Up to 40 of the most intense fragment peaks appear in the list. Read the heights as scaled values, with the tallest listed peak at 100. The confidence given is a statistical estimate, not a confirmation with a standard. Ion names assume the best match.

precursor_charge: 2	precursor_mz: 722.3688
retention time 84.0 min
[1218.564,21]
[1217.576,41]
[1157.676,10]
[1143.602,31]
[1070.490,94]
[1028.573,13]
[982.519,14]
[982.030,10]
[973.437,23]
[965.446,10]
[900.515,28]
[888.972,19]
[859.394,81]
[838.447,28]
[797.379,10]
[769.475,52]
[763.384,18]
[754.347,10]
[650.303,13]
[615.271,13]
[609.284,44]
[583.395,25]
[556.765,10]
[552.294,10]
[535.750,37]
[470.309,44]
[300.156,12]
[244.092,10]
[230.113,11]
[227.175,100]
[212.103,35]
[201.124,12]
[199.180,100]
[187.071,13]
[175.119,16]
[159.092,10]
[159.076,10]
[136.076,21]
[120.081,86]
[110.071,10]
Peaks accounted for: 615.271 y6 | 859.394 y8 +PF | 973.437 y9 +N | 1070.490 y10 +P | 535.750 y10(2+) | 609.284 y11(2+) +F | 227.175 b2 +LI | 199.180 a2 | 201.124 internal-LS | 212.103 internal-PN | 552.294 internal-PFGHL | 650.303 internal-PNPFGH | 110.071 H immonium | 120.081 F immonium
Rank 1: LIFPNPFGHLSDS - 90%
Modified residues: none | Elemental formula: C68H98N16O19 | Calculated monoisotopic mass: 1442.7194 Da | Error: +2.5 ppm | Share of listed intensity explained: 57% | Backbone bonds with an ion: 5 of 12 | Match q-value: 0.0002 | Protein: Sequestosome-1 (Sqstm1, Q64337) | Protein positions: 166-178 | Organism: Mus musculus | Cleavage: one end was not made by the enzyme | Stretches of unproven order: P6-F7, G8-S13

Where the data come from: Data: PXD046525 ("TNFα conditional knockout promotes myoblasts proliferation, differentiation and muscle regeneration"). Origin (species): Mus musculus. Conditions of this sample: material: primary myoblasts; genotype: floxed control (Tnf flox); time: 2 days differentiation; extract: cytoplasmic protein fraction. Digestion: trypsin. Instrument and fragmentation method: Orbitrap Exploris 480, HCD.